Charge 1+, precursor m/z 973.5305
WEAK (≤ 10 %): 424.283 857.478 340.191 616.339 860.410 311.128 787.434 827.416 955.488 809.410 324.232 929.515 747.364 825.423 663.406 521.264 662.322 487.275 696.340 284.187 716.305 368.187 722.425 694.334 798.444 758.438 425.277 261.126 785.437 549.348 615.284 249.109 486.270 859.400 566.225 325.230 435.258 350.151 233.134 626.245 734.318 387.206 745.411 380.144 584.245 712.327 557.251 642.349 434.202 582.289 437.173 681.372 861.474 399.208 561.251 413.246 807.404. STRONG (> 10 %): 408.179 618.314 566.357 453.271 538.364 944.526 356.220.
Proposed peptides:
1. LLEPIPYE (confident)
PTMs: none | Theoretical neutral mass: 972.5168 Da | Explained intensity: 60% | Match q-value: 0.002 | Neutral mass: 972.523 Da | Order not shown by the fragments: Y7-E8
Matched peaks:
* 311.13 = y2
* 408.18 = y3
* 521.26 = y4
* 618.31 = y5
* 747.36 = y6
* 356.22 = b3
* 453.27 = b4
* 566.36 = b5
* 663.41 = b6
* 435.26 = b4-H2O
* 425.28 = a4
* 538.36 = a5
* 233.13 = internal PY-CO
* 261.13 = internal PY
* 340.19 = internal LEP

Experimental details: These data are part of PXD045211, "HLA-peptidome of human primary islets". The origin of the sample is Homo sapiens. Enzyme field: none; sample not digested. Acquisition was done on timsTOF SCP.